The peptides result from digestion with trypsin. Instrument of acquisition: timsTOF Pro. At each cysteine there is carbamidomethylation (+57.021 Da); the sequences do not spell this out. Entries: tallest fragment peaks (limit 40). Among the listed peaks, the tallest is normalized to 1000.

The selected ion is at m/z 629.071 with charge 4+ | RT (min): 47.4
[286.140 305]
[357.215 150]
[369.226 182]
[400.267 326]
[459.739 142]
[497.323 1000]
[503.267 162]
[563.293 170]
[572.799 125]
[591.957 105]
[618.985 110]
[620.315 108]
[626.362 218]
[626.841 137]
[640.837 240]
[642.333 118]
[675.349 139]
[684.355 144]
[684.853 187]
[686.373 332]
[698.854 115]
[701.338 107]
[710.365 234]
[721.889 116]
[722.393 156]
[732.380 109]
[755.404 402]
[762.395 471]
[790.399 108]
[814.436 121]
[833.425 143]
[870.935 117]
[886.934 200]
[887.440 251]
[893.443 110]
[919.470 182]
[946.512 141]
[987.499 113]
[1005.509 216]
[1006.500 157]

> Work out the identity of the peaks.
400.267 → y3 +PKR
497.323 → y4 +P
626.362 → y5 +E
755.404 → y6 +E
459.739 → y7++ +Y
1005.509 → y8 +S
886.934 → y14++
710.365 → y17+++ +DIK
762.395 → y19+++ +GV
286.140 → b3 +DLG
987.499 → y8-H2O
870.935 → b15-H2O++
357.215 → int(DIK)
887.440 → y14++ isotope

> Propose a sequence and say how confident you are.
DLGVDIKPHQEYLSYEEPPKR
Probability correct: 99%
Runners-up: -

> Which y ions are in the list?
y3, y4, y5, y6, y7, y8, y14, y17 and y19.